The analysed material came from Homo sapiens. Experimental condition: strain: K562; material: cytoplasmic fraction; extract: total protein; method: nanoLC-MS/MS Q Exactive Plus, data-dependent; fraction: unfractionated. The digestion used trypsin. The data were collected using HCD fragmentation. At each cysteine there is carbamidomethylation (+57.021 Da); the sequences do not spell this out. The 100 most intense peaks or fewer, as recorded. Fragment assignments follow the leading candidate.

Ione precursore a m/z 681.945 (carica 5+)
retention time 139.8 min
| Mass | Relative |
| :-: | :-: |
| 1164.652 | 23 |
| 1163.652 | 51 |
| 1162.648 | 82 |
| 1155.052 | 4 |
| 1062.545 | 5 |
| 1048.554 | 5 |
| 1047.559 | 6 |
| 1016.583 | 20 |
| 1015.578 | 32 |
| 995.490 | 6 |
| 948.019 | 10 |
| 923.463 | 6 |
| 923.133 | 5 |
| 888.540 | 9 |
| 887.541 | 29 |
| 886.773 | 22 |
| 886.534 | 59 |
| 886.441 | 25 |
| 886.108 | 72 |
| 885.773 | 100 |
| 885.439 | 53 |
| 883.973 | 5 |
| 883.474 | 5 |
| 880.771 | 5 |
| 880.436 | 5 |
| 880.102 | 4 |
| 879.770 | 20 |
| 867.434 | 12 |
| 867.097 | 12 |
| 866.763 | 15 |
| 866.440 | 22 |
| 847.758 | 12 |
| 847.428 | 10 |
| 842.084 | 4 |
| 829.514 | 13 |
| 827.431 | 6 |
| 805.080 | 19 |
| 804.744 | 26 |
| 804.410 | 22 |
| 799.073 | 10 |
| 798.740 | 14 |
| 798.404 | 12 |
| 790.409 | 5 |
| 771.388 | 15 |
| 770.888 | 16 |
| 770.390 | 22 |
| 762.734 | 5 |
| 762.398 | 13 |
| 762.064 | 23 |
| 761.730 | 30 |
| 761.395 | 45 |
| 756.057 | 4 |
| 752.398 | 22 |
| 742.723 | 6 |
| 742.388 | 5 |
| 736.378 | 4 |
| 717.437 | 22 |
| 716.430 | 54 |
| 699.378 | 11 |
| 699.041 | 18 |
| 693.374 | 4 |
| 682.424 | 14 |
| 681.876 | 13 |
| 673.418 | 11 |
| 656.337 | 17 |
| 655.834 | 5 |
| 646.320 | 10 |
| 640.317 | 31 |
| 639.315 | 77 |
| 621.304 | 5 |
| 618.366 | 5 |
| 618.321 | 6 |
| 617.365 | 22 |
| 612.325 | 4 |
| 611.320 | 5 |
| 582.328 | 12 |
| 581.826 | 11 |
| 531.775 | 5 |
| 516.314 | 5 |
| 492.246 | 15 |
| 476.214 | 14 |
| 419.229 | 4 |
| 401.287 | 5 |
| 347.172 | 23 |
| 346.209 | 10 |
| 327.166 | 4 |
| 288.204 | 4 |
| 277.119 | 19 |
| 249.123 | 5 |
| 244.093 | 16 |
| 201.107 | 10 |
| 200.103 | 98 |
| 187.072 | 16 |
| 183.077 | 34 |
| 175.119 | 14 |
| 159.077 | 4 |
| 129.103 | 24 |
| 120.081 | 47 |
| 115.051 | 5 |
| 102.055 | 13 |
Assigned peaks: y(3) +AQK (346.209); y(9) (1062.545); y(9) 2+ (531.775); y(11) 2+ +TF (655.834); y(13) 2+ +TQ (770.390); y(15) 2+ +LI (883.474); y(18) 2+ +AEK (1047.559); y(19) 3+ +M (742.388); y(20) 3+ +G (761.395); y(21) 3+ +E (804.410); y(22) 3+ +E (847.428); y(24) 3+ +GG (885.439); y(25) 3+ +I (923.133); b(4) (492.246); b(5) +F (639.315); b(6) +I (752.398); b(8) +GG (866.440); b(9) +E (995.490); y(1)-H2O (129.103); b(3)-H2O (327.166); b(5)-H2O (621.304); a(5) (611.320); int. GGE (244.093); immonium E (102.055); immonium F (120.081); b(5) M+1 (640.317); y(19) 3+ M+1 (742.723); y(20) 3+ M+1 (761.730); y(20) 3+ M+2 (762.064); y(20) 3+ M+3 (762.398); y(13) 2+ M+1 (770.888); y(13) 2+ M+2 (771.388); y(21) 3+ M+1 (804.744); y(21) 3+ M+2 (805.080); y(22) 3+ M+1 (847.758); y(15) 2+ M+1 (883.973); y(24) 3+ M+1 (885.773); y(24) 3+ M+2 (886.108); y(24) 3+ M+3 (886.441); y(25) 3+ M+1 (923.463)
Interpretation: KTDFFIGGEEGMAEKLITQTFSHHNQLAQK
Posterior probability: 98%
Modified residues: none | Molecular formula: C151H233N41O47S | Calculated monoisotopic mass: 3404.6823 Da | From protein: Nuclear migration protein nudC (NUDC, Q9Y266) | Taxon: Homo sapiens | Order taken from the database: K1-F4, A13-K15, T18-Q19, T20-F21, S22-L27, A28-K30